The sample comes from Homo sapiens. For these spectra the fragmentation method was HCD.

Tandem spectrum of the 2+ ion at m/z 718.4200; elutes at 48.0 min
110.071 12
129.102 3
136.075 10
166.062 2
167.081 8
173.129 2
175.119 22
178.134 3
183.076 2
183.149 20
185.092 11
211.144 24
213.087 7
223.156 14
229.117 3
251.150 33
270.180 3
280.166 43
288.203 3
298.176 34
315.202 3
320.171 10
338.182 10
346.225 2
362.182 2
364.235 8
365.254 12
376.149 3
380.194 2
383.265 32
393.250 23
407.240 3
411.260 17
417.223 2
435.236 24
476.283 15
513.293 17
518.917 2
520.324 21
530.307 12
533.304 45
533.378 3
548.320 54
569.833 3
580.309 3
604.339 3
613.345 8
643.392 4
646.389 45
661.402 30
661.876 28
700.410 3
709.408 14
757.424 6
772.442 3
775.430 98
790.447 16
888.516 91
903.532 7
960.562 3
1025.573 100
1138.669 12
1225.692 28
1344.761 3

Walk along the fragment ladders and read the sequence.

Precursor m/z 718.4200, charge 2+, neutral mass 1434.825 Da.

y ions read from the C-terminal end; the starting point is water plus a proton (19.018):
y1 175.119: +156.101 = R
y2 288.203: +113.084 = L/I
y4 476.283: +188.080 = perhaps G + M, or S + T (order unknown)
y5 533.304: +57.021 = G
y6 646.389: +113.085 = L/I
y7 775.430: +129.041 = E
y8 888.516: +113.086 = L/I
y9 1025.573: +137.057 = H
y10 1138.669: +113.096 = L/I
y11 1225.692: +87.023 = S
Intact peptide (MH+) less the final y ion: 210.14 = perhaps L/I + P (order unknown)

Beginning at a proton (1.007), read the b ions from the N-terminus:
b2 211.144: +210.137 = perhaps L/I + P (order unknown)
b3 298.176: +87.032 = S
b4 411.260: +113.084 = L/I
b5 548.320: +137.060 = H
b6 661.402: +113.082 = L/I
b7 790.447: +129.045 = E
b8 903.532: +113.085 = L/I

Result: [210.137]SLHLELG[188.080]LR, incomplete where a mass is shown. L = Leu or Ile.

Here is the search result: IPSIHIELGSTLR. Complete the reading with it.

IP weighs 210.137, for the gap of 210.137.
ST weighs 188.080, for the gap of 188.080.
Calculated mass 1434.819 Da; observed 1434.825 Da.

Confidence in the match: 0.99
Assigned peaks: {"imm(H)": 110.071, "internal PS-H2O": 167.081, "y1": 175.119, "a2": 183.149, "internal PS": 185.092, "b2": 211.144, "internal IH-CO": 223.156, "internal IH": 251.150, "a3": 270.180, "b3-H2O": 280.166, "y2": 288.203, "b3": 298.176, "internal SIH-H2O": 320.171, "internal SIH": 338.182, "internal HIE-H2O": 362.182, "internal IHI": 364.235, "internal HIE": 380.194, "a4": 383.265, "b4-H2O": 393.250, "b4": 411.260, "internal PSIH": 435.236, "y4": 476.283, "y9++": 513.293, "a5": 520.324, "b5-H2O": 530.307, "y5": 533.304, "b5": 548.320, "y10++": 569.833, "y11-H2O++": 604.339, "y11++": 613.345, "b6-H2O": 643.392, "y6": 646.389, "b6": 661.402, "y12++": 661.876, "precursor-H2O++": 709.408, "y7-H2O": 757.424, "b7-H2O": 772.442, "y7": 775.430, "b7": 790.447, "y8": 888.516, "b8": 903.532, "y9": 1025.573, "y10": 1138.669, "y11": 1225.692}